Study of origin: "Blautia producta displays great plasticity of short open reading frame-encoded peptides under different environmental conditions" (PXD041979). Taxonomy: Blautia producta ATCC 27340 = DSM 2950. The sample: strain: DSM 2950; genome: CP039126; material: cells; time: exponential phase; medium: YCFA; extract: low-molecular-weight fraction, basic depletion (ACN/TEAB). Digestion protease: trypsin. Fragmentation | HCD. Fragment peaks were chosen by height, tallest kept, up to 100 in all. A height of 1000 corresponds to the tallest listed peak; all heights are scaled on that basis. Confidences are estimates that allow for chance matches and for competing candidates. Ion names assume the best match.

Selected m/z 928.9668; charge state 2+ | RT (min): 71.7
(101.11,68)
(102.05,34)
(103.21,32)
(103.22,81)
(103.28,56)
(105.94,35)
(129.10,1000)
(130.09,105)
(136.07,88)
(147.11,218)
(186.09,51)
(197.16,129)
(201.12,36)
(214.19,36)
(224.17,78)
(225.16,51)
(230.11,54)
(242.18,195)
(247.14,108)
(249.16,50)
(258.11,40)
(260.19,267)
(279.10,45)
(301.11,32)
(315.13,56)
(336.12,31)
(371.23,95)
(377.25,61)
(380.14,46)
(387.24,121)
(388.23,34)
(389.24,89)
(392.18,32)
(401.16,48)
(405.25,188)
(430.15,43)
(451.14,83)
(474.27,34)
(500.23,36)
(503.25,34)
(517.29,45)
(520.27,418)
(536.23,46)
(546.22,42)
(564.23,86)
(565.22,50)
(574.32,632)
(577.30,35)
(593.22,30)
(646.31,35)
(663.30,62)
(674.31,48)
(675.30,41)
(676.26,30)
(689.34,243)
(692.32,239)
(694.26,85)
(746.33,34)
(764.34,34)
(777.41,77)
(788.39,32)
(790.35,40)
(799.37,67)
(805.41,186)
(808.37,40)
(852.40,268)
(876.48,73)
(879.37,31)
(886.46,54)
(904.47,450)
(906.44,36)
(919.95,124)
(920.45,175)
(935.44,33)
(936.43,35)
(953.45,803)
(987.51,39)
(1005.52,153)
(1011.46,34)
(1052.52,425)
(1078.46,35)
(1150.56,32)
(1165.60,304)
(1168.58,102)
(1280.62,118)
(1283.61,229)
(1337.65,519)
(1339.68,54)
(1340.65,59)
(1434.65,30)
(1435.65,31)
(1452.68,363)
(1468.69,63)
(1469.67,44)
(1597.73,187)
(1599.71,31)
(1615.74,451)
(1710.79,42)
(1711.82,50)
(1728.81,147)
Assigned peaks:
147.11: y1 +K
260.19: y2 +I
389.24: y3 +E
517.29: y4 +Q
574.32: y5 +G
689.34: y6 +D
852.40: y7 +Y
953.45: y8 +T
1052.52: y9 +V
1165.60: y10 +L
1280.62: y11 +D
1337.65: y12 +G
1452.68: y13 +D
1615.74: y14 +Y
808.37: y14²⁺
1728.81: y15 +L
242.18: b2 +KL
405.25: b3 +Y
520.27: b4 +D
577.30: b5 +G
692.32: b6 +D
805.41: b7 +L
904.47: b8 +V
1005.52: b9 +T
1168.58: b10 +Y
1283.61: b11 +D
1468.69: b13 +GQ
1597.73: b14 +E
799.37: b14²⁺
129.10: y1-H2O
130.09: y1-NH3
371.23: y3-H2O
935.44: y8-H2O
936.43: y8-NH3
1434.65: y13-H2O
1435.65: y13-NH3
224.17: b2-H2O
225.16: b2-NH3
387.24: b3-H2O
503.25: b4-NH3
674.31: b6-H2O
675.30: b6-NH3
886.46: b8-H2O
987.51: b9-H2O
1150.56: b10-H2O
101.11: a1
214.19: a2
377.25: a3
777.41: a7
876.48: a8
919.95: p-H2O²⁺
920.45: p-NH3²⁺
186.09: GQ internal
201.12: VT internal
230.11: QE-CO internal
258.11: QE internal
279.10: YD internal
301.11: DGQ internal
315.13: GQE internal
336.12: YDG internal
380.14: TYD internal
392.18: LYD internal
401.16: DGDL internal
430.15: DGQE internal
451.14: YDGD internal
102.05: Imm-E
136.07: Imm-Y
Proposed peptides:
- KLYDGDLVTYDGQEIK: firm
PTMs: none; Molecular formula: C83H129N19O29; Calculated monoisotopic mass: 1855.9204 Da; Precursor mass error: -0.7 ppm; Intensity explained: 87%; Bonds covered: 15 of 15; Protein match: RNA-binding S4 domain-containing protein (GXM18_14775, A0ABX6JD20); Position in protein: 51-66; Measured neutral mass: 1855.919 Da